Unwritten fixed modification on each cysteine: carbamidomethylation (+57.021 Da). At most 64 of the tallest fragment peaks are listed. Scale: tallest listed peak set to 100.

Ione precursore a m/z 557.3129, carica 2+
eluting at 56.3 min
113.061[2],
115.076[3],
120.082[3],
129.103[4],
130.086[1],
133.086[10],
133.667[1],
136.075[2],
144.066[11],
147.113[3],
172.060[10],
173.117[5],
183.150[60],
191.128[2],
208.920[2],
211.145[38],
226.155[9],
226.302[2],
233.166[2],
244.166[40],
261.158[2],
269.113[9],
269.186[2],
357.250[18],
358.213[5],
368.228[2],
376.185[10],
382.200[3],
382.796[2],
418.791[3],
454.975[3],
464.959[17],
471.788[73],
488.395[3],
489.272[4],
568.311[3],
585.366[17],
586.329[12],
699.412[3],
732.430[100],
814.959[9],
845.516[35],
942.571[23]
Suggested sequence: (ac)-EPLFLDLPK (confident)
PTMs: acetylation on the N-terminus
Molecular formula: C54H84N10O15
Matched intensity: 85%
Organism: Homo sapiens
Neutral mass: 1112.611 Da
Residues the ladder does not order: L5-D6
Fragment annotation:
113.061[2] unknown,
115.076[3] unknown,
120.082[3] F immonium,
129.103[4] y1-H2O,
130.086[1] y1-NH3,
133.086[10] unknown,
133.667[1] unknown,
136.075[2] unknown,
144.066[11] a1,
147.113[3] y1,
172.060[10] b1,
173.117[5] unknown,
183.150[60] int. PL-CO,
191.128[2] unknown,
208.920[2] unknown,
211.145[38] int. PL,
226.155[9] y2-H2O,
226.302[2] unknown,
233.166[2] int. LF-CO,
244.166[40] y2,
261.158[2] int. LF,
269.113[9] b2,
269.186[2] unknown,
357.250[18] y3,
358.213[5] int. PLF,
368.228[2] unknown,
376.185[10] int. FLD,
382.200[3] b3,
382.796[2] unknown,
418.791[3] unknown,
454.975[3] unknown,
464.959[17] unknown,
471.788[73] y8²⁺,
488.395[3] unknown,
489.272[4] int. LFLD,
568.311[3] unknown,
585.366[17] y5,
586.329[12] unknown,
699.412[3] int. PLFLDL,
732.430[100] y6,
814.959[9] unknown,
845.516[35] y7,
942.571[23] y8

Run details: Source species: Homo sapiens. Digestion enzyme: trypsin. Which fragmentation method? HCD.